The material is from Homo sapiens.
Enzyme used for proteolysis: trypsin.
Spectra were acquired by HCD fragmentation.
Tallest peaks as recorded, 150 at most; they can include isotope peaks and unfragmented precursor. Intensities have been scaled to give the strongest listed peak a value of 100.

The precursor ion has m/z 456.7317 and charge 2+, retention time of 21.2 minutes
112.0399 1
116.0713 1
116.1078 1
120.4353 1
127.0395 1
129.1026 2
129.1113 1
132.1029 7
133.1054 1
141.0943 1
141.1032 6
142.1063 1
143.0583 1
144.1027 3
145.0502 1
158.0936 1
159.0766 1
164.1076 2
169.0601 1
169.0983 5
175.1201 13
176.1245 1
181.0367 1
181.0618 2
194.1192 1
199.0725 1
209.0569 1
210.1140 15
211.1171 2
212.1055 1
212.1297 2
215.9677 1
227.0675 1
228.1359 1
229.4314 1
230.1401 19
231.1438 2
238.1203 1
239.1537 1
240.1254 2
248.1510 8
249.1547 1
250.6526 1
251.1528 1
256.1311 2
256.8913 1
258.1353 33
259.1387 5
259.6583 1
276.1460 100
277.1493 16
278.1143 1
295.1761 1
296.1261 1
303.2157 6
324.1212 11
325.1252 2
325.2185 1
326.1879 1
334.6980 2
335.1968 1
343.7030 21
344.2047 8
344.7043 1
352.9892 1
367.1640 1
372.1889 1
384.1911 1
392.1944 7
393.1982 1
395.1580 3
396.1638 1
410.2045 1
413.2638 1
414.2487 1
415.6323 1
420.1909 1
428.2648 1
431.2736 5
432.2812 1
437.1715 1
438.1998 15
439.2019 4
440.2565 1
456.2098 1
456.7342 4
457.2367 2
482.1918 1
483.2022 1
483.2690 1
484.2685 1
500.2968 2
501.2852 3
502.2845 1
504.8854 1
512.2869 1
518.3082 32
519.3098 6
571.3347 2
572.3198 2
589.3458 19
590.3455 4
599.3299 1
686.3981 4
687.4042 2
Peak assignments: 112.0399 = b1, 158.0936 = y1-NH3, 175.1201 = y1, 176.1245 = y1 M+1, 199.0725 = a2, 209.0569 = b2-H2O, 227.0675 = b2, 238.1203 = int. PAS-H2O, 250.6526 = y4-H2O++, 251.1528 = y4-H2O++ M+1, 256.1311 = int. PAS, 259.6583 = y4++, 295.1761 = y5++, 296.1261 = a3, 303.2157 = y2, 324.1212 = b3, 325.1252 = b3 M+1, 334.6980 = y6-H2O++, 335.1968 = y6-H2O++ M+1, 343.7030 = y6++, 344.2047 = y6++ M+1, 344.7043 = y6++ M+2, 367.1640 = a4, 384.1911 = int. PASQ, 395.1580 = b4, 396.1638 = b4 M+1, 413.2638 = y3-H2O, 414.2487 = y3-NH3, 431.2736 = y3, 432.2812 = y3 M+1, 456.7342 = parent++, 457.2367 = parent++ M+1, 482.1918 = b5, 500.2968 = y4-H2O, 501.2852 = y4-NH3, 502.2845 = y4-NH3 M+1, 512.2869 = int. PASQK, 518.3082 = y4, 519.3098 = y4 M+1, 571.3347 = y5-H2O, 572.3198 = y5-NH3, 589.3458 = y5, 590.3455 = y5 M+1, 686.3981 = y6, 687.4042 = y6 M+1
Putative peptide: (pyro)-QDPASQKR, very high, 99%
Error: +3.0 ppm; Protein match: Follistatin-related protein 4 (FSTL4, Q6MZW2); Protein positions: 169-176; Protein's organism: Homo sapiens; Neutral mass: 911.449 Da; Order not fixed by the main ion series: none